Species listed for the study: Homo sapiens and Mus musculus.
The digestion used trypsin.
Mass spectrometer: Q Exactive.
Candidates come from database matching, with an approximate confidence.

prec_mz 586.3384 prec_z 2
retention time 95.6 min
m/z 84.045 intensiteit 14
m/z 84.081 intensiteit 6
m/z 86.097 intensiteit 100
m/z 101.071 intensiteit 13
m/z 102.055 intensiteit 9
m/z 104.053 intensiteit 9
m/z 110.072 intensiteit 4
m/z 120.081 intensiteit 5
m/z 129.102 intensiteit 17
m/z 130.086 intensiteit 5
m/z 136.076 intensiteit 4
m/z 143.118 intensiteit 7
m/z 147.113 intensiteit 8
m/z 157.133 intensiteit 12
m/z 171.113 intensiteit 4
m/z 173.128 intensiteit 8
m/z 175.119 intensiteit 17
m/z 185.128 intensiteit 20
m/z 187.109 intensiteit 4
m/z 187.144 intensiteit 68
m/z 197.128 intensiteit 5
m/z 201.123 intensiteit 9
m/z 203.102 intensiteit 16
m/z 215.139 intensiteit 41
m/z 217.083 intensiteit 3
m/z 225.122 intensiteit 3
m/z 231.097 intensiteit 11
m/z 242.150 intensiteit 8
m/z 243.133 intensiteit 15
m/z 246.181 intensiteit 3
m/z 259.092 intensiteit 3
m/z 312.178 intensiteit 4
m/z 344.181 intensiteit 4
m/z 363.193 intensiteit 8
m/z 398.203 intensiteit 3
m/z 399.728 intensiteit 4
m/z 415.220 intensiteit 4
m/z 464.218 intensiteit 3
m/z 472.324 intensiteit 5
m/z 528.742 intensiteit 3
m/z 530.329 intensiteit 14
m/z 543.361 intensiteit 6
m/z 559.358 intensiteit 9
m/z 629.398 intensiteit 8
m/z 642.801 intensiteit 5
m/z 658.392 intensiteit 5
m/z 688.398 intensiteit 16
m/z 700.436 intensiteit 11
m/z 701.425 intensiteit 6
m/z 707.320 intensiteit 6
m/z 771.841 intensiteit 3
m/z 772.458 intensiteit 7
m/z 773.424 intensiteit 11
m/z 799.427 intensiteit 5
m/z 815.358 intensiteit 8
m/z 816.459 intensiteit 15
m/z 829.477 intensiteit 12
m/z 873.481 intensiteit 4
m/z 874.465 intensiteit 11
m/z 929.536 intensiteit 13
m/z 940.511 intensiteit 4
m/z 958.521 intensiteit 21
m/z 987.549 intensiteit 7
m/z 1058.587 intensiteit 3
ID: ELLQESALIR
How sure: high
Alternatives: none close
Mods: none | Chemical formula: C51H90N14O17 | Precursor error: +1.2 ppm | Matched intensity: 40% | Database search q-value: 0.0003 | Measured neutral mass: 1170.662 Da | Order not shown by the fragments: E1-L2, A7-I9
Fragment ions:
imm E-H2O	84.045
imm L/I	86.097
imm Q	101.071
a1	102.055
y1	175.119
a2	215.139
b2-H2O	225.122
b2	243.133
y7-H2O 2+	399.728
y4	472.324
y5	559.358
y6	688.398
y7-NH3	799.427
y7	816.459
y8	929.536
Probably mixed in: TLEEAVGNIVK (2+), giving y1 147.113, y2 246.181, b3 344.181, y5 530.329, y6 629.398, y7 700.436, y8 829.477, y9 958.521